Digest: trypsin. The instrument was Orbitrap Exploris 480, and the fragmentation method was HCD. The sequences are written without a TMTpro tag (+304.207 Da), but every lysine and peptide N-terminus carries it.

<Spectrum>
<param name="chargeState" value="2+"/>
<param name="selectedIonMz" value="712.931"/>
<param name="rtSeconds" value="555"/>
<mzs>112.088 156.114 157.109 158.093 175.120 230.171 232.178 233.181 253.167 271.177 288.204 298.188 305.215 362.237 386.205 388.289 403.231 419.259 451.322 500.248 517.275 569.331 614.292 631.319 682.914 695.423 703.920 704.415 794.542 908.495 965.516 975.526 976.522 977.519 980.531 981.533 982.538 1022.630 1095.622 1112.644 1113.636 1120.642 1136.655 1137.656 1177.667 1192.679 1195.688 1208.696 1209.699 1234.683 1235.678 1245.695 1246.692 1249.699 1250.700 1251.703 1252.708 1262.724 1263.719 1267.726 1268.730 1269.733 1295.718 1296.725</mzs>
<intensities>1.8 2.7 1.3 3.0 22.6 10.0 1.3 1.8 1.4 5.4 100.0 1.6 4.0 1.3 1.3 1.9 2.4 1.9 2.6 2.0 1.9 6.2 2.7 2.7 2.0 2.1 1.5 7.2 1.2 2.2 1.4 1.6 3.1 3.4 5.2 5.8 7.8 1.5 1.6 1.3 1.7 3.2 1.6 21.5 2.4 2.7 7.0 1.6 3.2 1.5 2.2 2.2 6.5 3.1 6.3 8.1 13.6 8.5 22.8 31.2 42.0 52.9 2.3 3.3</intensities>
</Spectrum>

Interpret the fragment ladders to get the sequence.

Taking the precursor at m/z 712.931 with its charge of 2+, we get a neutral mass of 1423.847 Da.

The y-ion series, read from the C-terminus, with a start of 19.018 (water plus a proton):
y1 175.120: +156.102 = R
y2 288.204: +113.084 = L/I
y3 403.231: +115.027 = D
y4 517.275: +114.044 = N
y5 631.319: +114.044 = N
What remains between the final y ion and the whole peptide (MH+)? 793.54 = perhaps G + K(+304.21), after taking off the terminal +304.21 (order unknown)

b series, read from the N-terminus, starting from a proton (1.007):
b1 362.237: +361.230 = G with the terminal +304.21
b2 794.542: +432.305 = K(+304.21)
b4 1022.630: +228.088 = perhaps M + P, or N + N (order unknown)
b5 1137.656: +115.026 = D
Last b ion to MH+ minus water: 269.19 = perhaps L/I + R (order unknown)

The peptide in the match is GKNNDLR, at 1423.839 Da by calculation. Telling L from I takes more than these masses.

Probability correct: 99%
Marked peaks:
- 288.204: y2
- 175.120: y1
- 1137.656: b5
- 704.415: p-NH3(2+)
- 569.331: b5(2+)
- 271.177: y2-NH3
- 305.215: cleaved tag
- 158.093: y1-NH3
- 631.319: y5
- 614.292: y5-NH3
- 403.231: y3
- 500.248: y4-NH3
- 517.275: y4
- 112.088: Imm-R-NH3
- 1022.630: b4
- 703.920: p-H2O(2+)
- 386.205: y3-NH3
- 157.109: y1-H2O
- 362.237: b1
- 794.542: b2